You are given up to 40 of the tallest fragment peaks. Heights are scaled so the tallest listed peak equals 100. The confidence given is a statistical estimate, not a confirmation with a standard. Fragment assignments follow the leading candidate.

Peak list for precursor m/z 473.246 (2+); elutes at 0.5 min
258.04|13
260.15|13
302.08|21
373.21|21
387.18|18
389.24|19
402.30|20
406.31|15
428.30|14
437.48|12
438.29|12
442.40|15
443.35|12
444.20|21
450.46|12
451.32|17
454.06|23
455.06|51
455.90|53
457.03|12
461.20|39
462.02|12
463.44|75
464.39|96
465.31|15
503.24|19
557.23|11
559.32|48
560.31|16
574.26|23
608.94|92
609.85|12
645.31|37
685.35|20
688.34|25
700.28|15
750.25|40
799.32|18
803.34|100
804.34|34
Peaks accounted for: y3 = 389.24, y5 = 559.32, y6 = 688.34, y7 = 803.34, y7++ = 402.30, b3 = 258.04, b4 = 387.18, b5 = 444.20, b6 = 557.23, b7 = 700.28, b8 = 799.32, precursor-H2O++ = 464.39, y5 iso1 = 560.31, y7 iso1 = 804.34
Candidate peptides:
#1 AADEGLE(me)VK (0.85)
#2 another sequence or form (0.15)
Mods: methylation on E7
Matched intensity: 40%
Bond coverage: 7 of 8
Precursor neutral mass: 944.477 Da
Order taken from the database: none

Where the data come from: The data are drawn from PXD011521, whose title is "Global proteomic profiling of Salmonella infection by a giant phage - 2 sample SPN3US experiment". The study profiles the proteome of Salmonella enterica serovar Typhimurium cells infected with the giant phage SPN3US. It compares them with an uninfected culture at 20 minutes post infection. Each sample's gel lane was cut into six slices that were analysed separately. The peptides result from digestion with trypsin. Acquisition was done on LTQ Orbitrap Velos. Fragment masses are of low resolution, good to about 0.5 m/z.